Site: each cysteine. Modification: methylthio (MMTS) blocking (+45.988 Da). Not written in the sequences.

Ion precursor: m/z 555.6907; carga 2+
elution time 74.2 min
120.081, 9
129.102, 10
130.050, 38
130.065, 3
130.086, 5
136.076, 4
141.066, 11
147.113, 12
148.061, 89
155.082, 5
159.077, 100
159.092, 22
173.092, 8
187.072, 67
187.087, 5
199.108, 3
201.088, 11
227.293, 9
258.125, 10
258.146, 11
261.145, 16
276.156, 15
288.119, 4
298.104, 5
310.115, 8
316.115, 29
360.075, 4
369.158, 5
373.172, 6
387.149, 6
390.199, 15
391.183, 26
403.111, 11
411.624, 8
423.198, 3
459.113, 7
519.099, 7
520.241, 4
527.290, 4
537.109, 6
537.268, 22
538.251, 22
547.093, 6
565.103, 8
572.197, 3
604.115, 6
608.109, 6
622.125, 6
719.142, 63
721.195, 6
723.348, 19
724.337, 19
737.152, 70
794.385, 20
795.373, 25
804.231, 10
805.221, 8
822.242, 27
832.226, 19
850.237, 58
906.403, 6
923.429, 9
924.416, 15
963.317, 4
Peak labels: [(148.061, "y1 +E"), (261.145, "y2 +L"), (565.103, "b4"), (622.125, "b5 +G"), (737.152, "b6 +D"), (850.237, "b7 +L"), (963.317, "b8 +L"), (130.050, "y1-H2O"), (547.093, "b4-H2O"), (604.115, "b5-H2O"), (719.142, "b6-H2O"), (360.075, "b6-H2O 2+"), (832.226, "b7-H2O"), (537.109, "a4"), (822.242, "a7"), (310.115, "int HGD"), (423.198, "int HGDL"), (459.113, "int CHGD")]
Candidates, best first:
1. ECCHGDLLE (prob. 99%)
Formula: C42H67N11O16S4; Monoisotopic mass: 1109.3650 Da; Precursor mass error: +1.7 ppm; Matched intensity: 41%; Cleavages seen: 5 of 8; Termini: one end was not made by the enzyme

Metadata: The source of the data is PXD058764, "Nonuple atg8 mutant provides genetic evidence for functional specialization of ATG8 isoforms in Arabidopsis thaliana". This sample is of Arabidopsis thaliana origin. Sample conditions: strain: Col-0; material: seedlings, 7-day-old; extract: streptavidin pull-down of biotinylated proteins, on-bead trypsin digest. The protease used was trypsin. Fragmentation: HCD; instrument: Orbitrap Exploris 480.